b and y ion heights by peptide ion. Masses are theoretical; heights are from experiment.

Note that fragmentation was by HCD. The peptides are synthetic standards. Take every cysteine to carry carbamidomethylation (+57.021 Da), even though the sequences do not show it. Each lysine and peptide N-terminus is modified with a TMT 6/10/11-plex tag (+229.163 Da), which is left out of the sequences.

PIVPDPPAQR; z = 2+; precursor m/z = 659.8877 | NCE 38
> m/z 175.12 (50) = y1
> m/z 440.31 (170) = b2
> m/z 471.27 (20) = y4
> m/z 539.38 (200) = b3
> m/z 568.32 (999) = y5
> m/z 751.46 (350) = b5

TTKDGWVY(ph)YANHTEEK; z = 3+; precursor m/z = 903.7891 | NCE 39
> m/z 331.22 (140) = b1
> m/z 376.28 (999) = y1
> m/z 395.27 (50) = b3^2+
> m/z 432.27 (50) = b2
> m/z 436.74 (170) = y5^2+
> m/z 452.78 (869) = b4^2+
> m/z 481.29 (180) = b5^2+
> m/z 493.76 (60) = y6^2+
> m/z 505.32 (490) = y2
> m/z 574.33 (539) = b6^2+
> m/z 623.86 (500) = b7^2+
> m/z 634.36 (529) = y3
> m/z 735.41 (679) = y4
> m/z 745.38 (400) = b8^2+
> m/z 826.91 (130) = b9^2+
> m/z 862.43 (120) = b10^2+
> m/z 872.47 (470) = y5
> m/z 919.45 (130) = b11^2+
> m/z 961.57 (60) = b5
> m/z 986.51 (140) = y6
> m/z 1057.55 (90) = y7
> m/z 1220.61 (70) = y8
> m/z 1246.72 (50) = b7

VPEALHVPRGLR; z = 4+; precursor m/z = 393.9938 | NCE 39
> m/z 175.12 (180) = y1
> m/z 278.84 (90) = y7^3+
> m/z 288.20 (20) = y2
> m/z 299.69 (190) = y5^2+
> m/z 329.24 (999) = b1
> m/z 340.21 (20) = y9^3+
> m/z 345.22 (70) = y3
> m/z 349.23 (180) = y6^2+
> m/z 410.25 (10) = b9^3+
> m/z 417.76 (200) = y7^2+
> m/z 426.29 (20) = b2
> m/z 474.30 (60) = y8^2+
> m/z 509.82 (50) = y9^2+
> m/z 555.33 (340) = b3
> m/z 574.34 (20) = y10^2+
> m/z 598.38 (160) = y5
> m/z 626.37 (100) = b4
> m/z 697.45 (20) = y6
> m/z 739.46 (20) = b5

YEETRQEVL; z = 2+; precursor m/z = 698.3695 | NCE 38
> m/z 132.10 (90) = y1
> m/z 231.17 (170) = y2
> m/z 393.23 (280) = b1
> m/z 454.74 (519) = b5^2+
> m/z 488.27 (20) = y4
> m/z 518.77 (140) = b6^2+
> m/z 522.28 (370) = b2
> m/z 583.29 (999) = b7^2+
> m/z 632.82 (320) = b8^2+
> m/z 644.37 (60) = y5
> m/z 651.32 (699) = b3
> m/z 745.42 (470) = y6
> m/z 752.37 (240) = b4
> m/z 874.46 (140) = y7
> m/z 908.47 (60) = b5
> m/z 1003.51 (150) = y8
> m/z 1165.57 (20) = b7

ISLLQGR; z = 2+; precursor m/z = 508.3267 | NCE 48
> m/z 175.12 (559) = y1
> m/z 232.14 (180) = y2
> m/z 343.25 (400) = b1
> m/z 360.20 (110) = y3
> m/z 430.29 (999) = b2
> m/z 473.28 (80) = y4
> m/z 543.37 (539) = b3
> m/z 586.37 (50) = y5
> m/z 656.45 (110) = b4
> m/z 673.40 (140) = y6
> m/z 784.51 (10) = b5

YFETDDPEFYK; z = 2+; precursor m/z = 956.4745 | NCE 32
> m/z 376.28 (210) = y1
> m/z 393.23 (260) = b1
> m/z 539.34 (150) = y2
> m/z 540.30 (110) = b2
> m/z 669.34 (180) = b3
> m/z 686.41 (170) = y3
> m/z 770.39 (60) = b4
> m/z 815.45 (30) = y4
> m/z 885.42 (250) = b5
> m/z 912.50 (999) = y5
> m/z 1000.45 (879) = b6
> m/z 1027.53 (150) = y6
> m/z 1097.50 (20) = b7
> m/z 1142.56 (50) = y7
> m/z 1226.54 (80) = b8
> m/z 1243.60 (80) = y8
> m/z 1372.65 (50) = y9
> m/z 1373.61 (70) = b9
> m/z 1519.72 (80) = y10
> m/z 1536.67 (30) = b10

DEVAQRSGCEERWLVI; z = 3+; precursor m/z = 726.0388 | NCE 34
> m/z 231.17 (666) = y2
> m/z 345.20 (999) = b1
> m/z 464.76 (666) = b6^2+
> m/z 474.24 (666) = b2
> m/z 573.31 (666) = b3
> m/z 644.35 (666) = b4
> m/z 681.32 (666) = b10^2+
> m/z 686.43 (333) = y5
> m/z 745.84 (666) = b11^2+
> m/z 851.94 (333) = y14^2+
> m/z 916.46 (666) = y15^2+

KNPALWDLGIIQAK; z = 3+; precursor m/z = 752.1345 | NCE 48
> m/z 294.22 (130) = b1^2+
> m/z 351.24 (769) = b2^2+
> m/z 376.28 (460) = y1
> m/z 399.77 (320) = b3^2+
> m/z 435.28 (999) = b4^2+
> m/z 447.31 (460) = y2
> m/z 491.83 (370) = b5^2+
> m/z 575.37 (260) = y3
> m/z 584.87 (60) = b6^2+
> m/z 587.43 (190) = b1
> m/z 642.38 (569) = b7^2+
> m/z 688.46 (170) = y4
> m/z 698.92 (30) = b8^2+
> m/z 701.47 (250) = b2
> m/z 727.43 (40) = b9^2+
> m/z 798.52 (60) = b3
> m/z 801.54 (20) = y5
> m/z 858.56 (50) = y6
> m/z 869.56 (120) = b4
> m/z 971.65 (20) = y7
> m/z 982.64 (50) = b5
> m/z 1283.75 (20) = b7

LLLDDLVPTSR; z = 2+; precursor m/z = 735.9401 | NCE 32
> m/z 175.12 (270) = y1
> m/z 262.15 (50) = y2
> m/z 343.25 (629) = b1
> m/z 363.20 (10) = y3
> m/z 456.34 (450) = b2
> m/z 460.25 (480) = y4
> m/z 559.32 (90) = y5
> m/z 569.42 (220) = b3
> m/z 672.40 (999) = y6
> m/z 684.45 (639) = b4
> m/z 787.43 (699) = y7
> m/z 799.48 (989) = b5
> m/z 902.46 (270) = y8
> m/z 912.56 (420) = b6
> m/z 1011.63 (689) = b7
> m/z 1015.54 (350) = y9
> m/z 1128.63 (500) = y10

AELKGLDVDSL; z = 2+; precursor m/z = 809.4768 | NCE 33
> m/z 219.13 (10) = y2
> m/z 301.21 (60) = b1
> m/z 430.25 (80) = b2
> m/z 479.31 (30) = b5^2+
> m/z 535.85 (90) = b6^2+
> m/z 543.33 (30) = b3
> m/z 593.37 (899) = b7^2+
> m/z 642.90 (160) = b8^2+
> m/z 700.41 (999) = b9^2+
> m/z 743.93 (170) = b10^2+
> m/z 900.59 (10) = b4
> m/z 1075.62 (20) = y8
> m/z 1185.72 (10) = b7
> m/z 1188.70 (20) = y9
> m/z 1317.75 (10) = y10

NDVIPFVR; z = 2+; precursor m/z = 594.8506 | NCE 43
> m/z 175.12 (779) = y1
> m/z 274.19 (70) = y2
> m/z 421.26 (20) = y3
> m/z 459.24 (999) = b2
> m/z 518.31 (330) = y4
> m/z 558.31 (839) = b3
> m/z 631.39 (90) = y5
> m/z 671.39 (639) = b4
> m/z 730.46 (290) = y6
> m/z 768.45 (40) = b5
> m/z 845.49 (60) = y7
> m/z 915.51 (60) = b6